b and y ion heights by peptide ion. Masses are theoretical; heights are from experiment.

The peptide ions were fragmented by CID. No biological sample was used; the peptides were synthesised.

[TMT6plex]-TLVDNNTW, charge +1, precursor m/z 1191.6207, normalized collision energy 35
(331.218) 1 b(1)
(444.302) 17 b(2)
(543.370) 27 b(3)
(658.397) 100 b(4)
(748.326) 2 y(6)
(772.440) 15 b(5)
(861.410) 4 y(7)
(886.483) 34 b(6)
(987.531) 58 b(7)

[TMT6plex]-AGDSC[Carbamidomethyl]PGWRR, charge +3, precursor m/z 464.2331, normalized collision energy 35
(175.119) 12 y(1)
(259.153) 1 y(3)^2+
(301.207) 4 b(1)
(331.220) 2 y(2)
(336.190) 55 y(5)^2+
(358.229) 6 b(2)
(416.206) 5 y(6)^2+
(473.256) 100 b(3)
(517.299) 3 y(3)
(545.746) 3 y(9)^2+
(560.288) 13 b(4)
(574.321) 3 y(4)
(608.790) 26 b(9)^2+
(671.374) 16 y(5)
(720.318) 11 b(5)
(874.393) 2 b(7)

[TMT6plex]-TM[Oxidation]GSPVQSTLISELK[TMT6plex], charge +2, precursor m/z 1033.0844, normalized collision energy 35
(376.276) 25 y(1)
(489.360) 50 y(2)
(622.307) 25 b(4)
(705.434) 100 y(4)
(818.518) 75 y(5)
(931.603) 25 y(6)
(1119.682) 50 y(8)
(1247.741) 50 y(9)
(1360.734) 50 b(11)
(1443.862) 75 y(11)

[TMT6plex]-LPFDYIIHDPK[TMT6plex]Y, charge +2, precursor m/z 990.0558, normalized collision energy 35
(343.254) 6 b(1)
(539.339) 2 y(2)
(587.375) 2 b(3)
(636.392) 100 y(3)
(696.872) 1 y(9)^2+
(702.402) 28 b(4)
(751.419) 8 y(4)
(818.932) 19 y(11)^2+
(865.466) 7 b(5)
(888.478) 10 y(5)
(899.519) 14 b(11)^2+
(978.550) 6 b(6)
(1001.562) 11 y(6)
(1091.634) 14 b(7)
(1114.646) 3 y(7)
(1228.693) 7 b(8)
(1277.709) 20 y(8)
(1343.720) 83 b(9)
(1392.736) 1 y(9)
(1636.857) 13 y(11)

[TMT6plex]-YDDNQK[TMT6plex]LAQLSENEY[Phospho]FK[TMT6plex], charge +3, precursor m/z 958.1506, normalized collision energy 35
(376.276) 14 y(1)
(393.234) 5 b(1)
(508.260) 27 b(2)
(523.344) 12 y(2)
(569.755) 2 y(6)^2+
(611.827) 24 b(6)^2+
(623.287) 61 b(3)
(668.369) 46 b(7)^2+
(669.813) 4 y(8)^2+
(703.888) 32 b(8)^2+
(733.842) 1 y(9)^2+
(737.330) 6 b(4)
(766.374) 18 y(3)
(767.917) 100 b(9)^2+
(769.360) 4 y(10)^2+
(824.459) 70 b(10)^2+
(825.903) 11 y(11)^2+
(865.389) 7 b(5)
(867.975) 35 b(11)^2+
(895.416) 6 y(4)
(932.496) 66 b(12)^2+
(989.518) 34 b(13)^2+
(1004.531) 9 y(12)^2+
(1009.459) 25 y(5)
(1054.039) 18 b(14)^2+
(1068.561) 5 y(13)^2+
(1125.582) 66 y(14)^2+
(1138.502) 2 y(6)
(1175.554) 13 b(15)^2+
(1183.096) 32 y(15)^2+
(1222.647) 4 b(6)
(1225.534) 36 y(7)
(1240.609) 15 y(16)^2+
(1249.088) 15 b(16)^2+
(1335.731) 4 b(7)
(1338.618) 17 y(8)
(1406.768) 6 b(8)
(1534.827) 2 b(9)
(1537.714) 8 y(10)
(1650.798) 2 y(11)

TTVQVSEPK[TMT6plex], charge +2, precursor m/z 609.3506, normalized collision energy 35
(302.171) 1 b(3)
(376.276) 3 y(1)
(430.230) 6 b(4)
(458.769) 10 y(6)^2+
(473.328) 100 y(2)
(508.303) 8 y(7)^2+
(529.298) 24 b(5)
(602.371) 7 y(3)
(616.330) 1 b(6)
(689.403) 50 y(4)
(745.373) 36 b(7)
(788.472) 13 y(5)
(916.530) 3 y(6)

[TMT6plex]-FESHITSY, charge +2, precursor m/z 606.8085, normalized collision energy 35
(182.081) 3 y(1)
(269.113) 7 y(2)
(365.690) 66 b(4)^2+
(370.161) 17 y(3)
(377.239) 1 b(1)
(422.232) 40 b(5)^2+
(472.756) 100 b(6)^2+
(483.245) 5 y(4)
(506.281) 13 b(2)
(516.272) 47 b(7)^2+
(620.304) 2 y(5)
(707.336) 5 y(6)
(730.372) 44 b(4)
(843.456) 70 b(5)
(944.504) 4 b(6)

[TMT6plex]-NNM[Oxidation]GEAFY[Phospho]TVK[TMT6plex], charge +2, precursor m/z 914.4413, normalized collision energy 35
(344.213) 17 b(1)
(376.276) 100 y(1)
(458.256) 30 b(2)
(475.344) 22 y(2)
(576.392) 29 y(3)
(605.291) 14 b(3)
(662.313) 15 b(4)
(742.838) 1 y(10)^2+
(791.356) 67 b(5)
(819.422) 45 y(4)
(862.393) 27 b(6)
(966.490) 41 y(5)
(1009.461) 22 b(7)
(1037.527) 100 y(6)
(1166.570) 7 y(7)
(1223.591) 44 y(8)
(1252.491) 11 b(8)
(1353.538) 10 b(9)
(1370.626) 14 y(9)
(1452.607) 43 b(10)
(1484.669) 10 y(10)

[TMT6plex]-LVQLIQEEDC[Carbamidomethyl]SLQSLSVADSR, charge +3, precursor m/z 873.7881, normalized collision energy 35
(262.151) 17 y(2)
(274.145) 1 y(5)^2+
(343.254) 16 b(1)
(374.203) 4 y(7)^2+
(377.178) 33 y(3)
(442.323) 15 b(2)
(448.215) 50 y(4)
(481.749) 1 y(9)^2+
(538.291) 2 y(10)^2+
(547.283) 37 y(5)
(570.381) 15 b(3)
(581.807) 5 y(11)^2+
(634.315) 100 y(6)
(661.822) 11 y(12)^2+
(683.465) 24 b(4)
(719.336) 18 y(13)^2+
(747.400) 35 y(7)
(783.857) 29 y(14)^2+
(796.549) 60 b(5)
(834.432) 80 y(8)
(848.378) 21 y(15)^2+
(912.407) 6 y(16)^2+
(924.608) 29 b(6)
(962.490) 39 y(9)
(968.949) 9 y(17)^2+
(1025.491) 4 y(18)^2+
(1053.651) 17 b(7)
(1075.574) 21 y(10)
(1089.521) 10 y(19)^2+
(1139.055) 9 y(20)^2+
(1162.606) 12 y(11)
(1182.693) 22 b(8)
(1297.720) 9 b(9)
(1322.637) 4 y(12)
(1437.664) 4 y(13)
(1457.751) 7 b(10)
(1544.783) 2 b(11)
(1657.867) 7 b(12)
(1785.925) 2 b(13)